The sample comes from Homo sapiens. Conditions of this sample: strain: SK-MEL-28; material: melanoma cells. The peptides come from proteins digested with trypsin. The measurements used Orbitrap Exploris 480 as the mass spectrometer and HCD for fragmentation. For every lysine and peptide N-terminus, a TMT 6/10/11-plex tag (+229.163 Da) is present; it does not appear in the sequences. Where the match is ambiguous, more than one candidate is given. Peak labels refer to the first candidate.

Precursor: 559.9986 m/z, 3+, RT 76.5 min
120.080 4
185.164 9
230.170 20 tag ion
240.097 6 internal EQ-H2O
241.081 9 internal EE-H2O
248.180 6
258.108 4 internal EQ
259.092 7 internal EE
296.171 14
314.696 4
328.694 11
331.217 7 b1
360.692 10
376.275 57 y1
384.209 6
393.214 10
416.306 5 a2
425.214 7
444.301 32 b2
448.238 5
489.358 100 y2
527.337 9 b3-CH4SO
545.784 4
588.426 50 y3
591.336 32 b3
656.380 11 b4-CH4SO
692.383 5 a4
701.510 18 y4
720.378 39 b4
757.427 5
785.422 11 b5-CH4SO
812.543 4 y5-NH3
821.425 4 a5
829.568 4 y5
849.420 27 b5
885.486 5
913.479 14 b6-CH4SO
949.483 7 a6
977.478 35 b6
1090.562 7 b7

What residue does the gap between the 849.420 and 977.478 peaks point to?
The gap equals 128.058 and corresponds to glutamine (Q), which has a residue mass of 128.059.

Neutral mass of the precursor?
1676.974 Da = 3 × (m/z − 1.00728).

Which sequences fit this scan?
TIM(+15.99)EEQLVLK
Estimated confidence: 0.99
Other candidates: none

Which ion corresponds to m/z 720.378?
Ion b4 is the peak at m/z 720.378: the first 4 residues (TIME), charge 1+.

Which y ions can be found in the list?
y1, y2, y3, y4 and y5.

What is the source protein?
Complex I assembly factor ACAD9, mitochondrial (ACAD9, Q9H845), residues 522 to 531.